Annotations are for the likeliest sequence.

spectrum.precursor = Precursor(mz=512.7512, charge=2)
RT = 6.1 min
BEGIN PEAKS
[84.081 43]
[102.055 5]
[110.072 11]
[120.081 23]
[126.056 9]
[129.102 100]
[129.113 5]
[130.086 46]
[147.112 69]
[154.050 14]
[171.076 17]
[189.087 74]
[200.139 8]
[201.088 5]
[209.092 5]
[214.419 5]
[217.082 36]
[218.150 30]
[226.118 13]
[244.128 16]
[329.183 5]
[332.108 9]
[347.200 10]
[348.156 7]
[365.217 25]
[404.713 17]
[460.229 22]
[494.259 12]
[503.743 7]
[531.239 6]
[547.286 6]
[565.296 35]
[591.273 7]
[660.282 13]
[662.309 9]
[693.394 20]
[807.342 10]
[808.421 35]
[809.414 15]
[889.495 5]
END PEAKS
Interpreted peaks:
147.11 y1+ +K
218.15 y2+ +A
365.22 y3+ +F
494.26 y4+ +E
565.30 y5+ +A
693.39 y6+ +K
347.20 y6++
808.42 y7+ +D
404.71 y7++
217.08 b2+ +SE
332.11 b3+ +D
531.24 b5+ +KA
660.28 b6+ +E
807.34 b7+ +F
129.10 y1-H2O+
130.09 y1-NH3+
200.14 y2-H2O+
547.29 y5-H2O+
460.23 y8-H2O++
189.09 a2+
503.74 prec-H2O++
201.09 internal-AE
244.13 internal-DK
329.18 internal-KAE
348.16 internal-AEF
84.08 immonium K-NH3
102.06 immonium E
120.08 immonium F
Likeliest peptide: SEDKAEFAK (very high, 99%)
Modified residues: none
Elemental formula: C44H69N11O17
Monoisotopic mass: 1023.4873 Da
Precursor error: +0.5 ppm
Matched intensity: 86%
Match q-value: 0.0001
Protein match: 60S ribosomal protein L7A (ASPBRDRAFT_73682, A0A1L9UNP3)
Residues: 388-396
Protein's organism: Aspergillus brasiliensis

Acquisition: This sample is of Aspergillus brasiliensis CBS 101740 origin. Proteolytic enzyme: trypsin. Note that the instrument was Q Exactive HF.